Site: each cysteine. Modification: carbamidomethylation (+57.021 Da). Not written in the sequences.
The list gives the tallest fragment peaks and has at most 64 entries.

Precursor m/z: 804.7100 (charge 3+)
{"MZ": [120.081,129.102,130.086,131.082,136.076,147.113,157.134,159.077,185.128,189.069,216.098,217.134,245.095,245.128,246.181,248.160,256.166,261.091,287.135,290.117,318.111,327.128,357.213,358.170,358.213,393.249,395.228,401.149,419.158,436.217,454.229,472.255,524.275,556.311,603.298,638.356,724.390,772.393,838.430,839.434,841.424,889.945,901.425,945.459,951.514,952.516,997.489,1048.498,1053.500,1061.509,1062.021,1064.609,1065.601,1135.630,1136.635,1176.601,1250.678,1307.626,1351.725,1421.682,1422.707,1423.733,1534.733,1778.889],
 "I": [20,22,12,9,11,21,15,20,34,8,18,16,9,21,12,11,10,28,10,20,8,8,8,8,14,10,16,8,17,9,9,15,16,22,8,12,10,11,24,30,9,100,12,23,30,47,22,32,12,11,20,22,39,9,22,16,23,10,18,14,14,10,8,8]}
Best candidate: TGMESQPFLNMKFETDYFVK
Chance of being right: 0.99
Modified residues: none; Calculated mass: 2411.1178 Da; Mass error: -4.0 ppm; Matched intensity: 57%; Bond coverage: 16 of 19; Source protein: Interleukin-17 receptor D (IL17RD, Q8NFM7); Location: 143-162
Assigned peaks: 120.081 imm F | 129.102 y1-H2O | 130.086 y1-NH3 | 131.082 a2 | 136.076 imm Y | 147.113 y1 | 159.077 b2 | 189.069 int GM | 216.098 int SQ | 217.134 int PF-CO | 245.128 int PF | 246.181 y2 | 261.091 int ME | 290.117 b3 | 318.111 int GME | 358.213 int PFL | 393.249 y3 | 401.149 b4-H2O | 419.158 b4 | 472.255 int PFLN | 556.311 y4 | 603.298 int PFLNM | 772.393 y6 | 841.424 y13++ | 889.945 y14++ | 901.425 y7 | 945.459 y15-NH3++ | 997.489 y16++ | 1048.498 y8 | 1053.500 y17-NH3++ | 1062.021 y17++ | 1176.601 y9 | 1307.626 y10 | 1421.682 y11 | 1534.733 y12 | 1778.889 y14

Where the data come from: The sample material stems from Homo sapiens. Proteins were cut into peptides with trypsin. MS/MS fragmentation: HCD.